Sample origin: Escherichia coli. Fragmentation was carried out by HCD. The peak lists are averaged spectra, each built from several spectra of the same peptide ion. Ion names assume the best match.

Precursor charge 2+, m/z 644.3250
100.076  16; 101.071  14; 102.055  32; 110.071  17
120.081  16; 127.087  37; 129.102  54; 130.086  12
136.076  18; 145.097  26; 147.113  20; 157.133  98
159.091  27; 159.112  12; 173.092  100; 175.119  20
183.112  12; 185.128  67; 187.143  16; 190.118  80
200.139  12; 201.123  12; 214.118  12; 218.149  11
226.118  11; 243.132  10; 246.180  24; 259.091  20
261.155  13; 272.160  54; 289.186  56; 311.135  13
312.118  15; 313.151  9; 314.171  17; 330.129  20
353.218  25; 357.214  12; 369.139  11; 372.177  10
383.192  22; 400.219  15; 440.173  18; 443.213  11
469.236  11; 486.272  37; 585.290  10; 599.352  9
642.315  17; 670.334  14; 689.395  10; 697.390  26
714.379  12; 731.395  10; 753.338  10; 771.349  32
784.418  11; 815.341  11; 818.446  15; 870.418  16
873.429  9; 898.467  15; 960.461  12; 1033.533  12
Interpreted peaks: 102.06 imm(E) | 157.13 a2 | 173.09 y1-NH3 | 185.13 b2 | 190.12 y1 | 243.13 int. LE | 259.09 int. EE | 272.16 y2-NH3 | 289.19 y2 | 312.12 int. EEA-H2O | 314.17 b3 | 330.13 int. EEA | 372.18 int. LEE | 400.22 y3-H2O | 443.21 b4 | 753.34 b8-H2O | 771.35 b8 | 870.42 b9
Peptide call: ALEEAGAEVEVK[Carbamyl] (99%)
Formula: C54H90N14O22; Theoretical neutral mass: 1286.6354 Da; Share of listed intensity explained: 47%; Protein match: Large ribosomal subunit protein bL12 (rplL, P0A7K2); Position in protein: 110-121; Taxon: Escherichia coli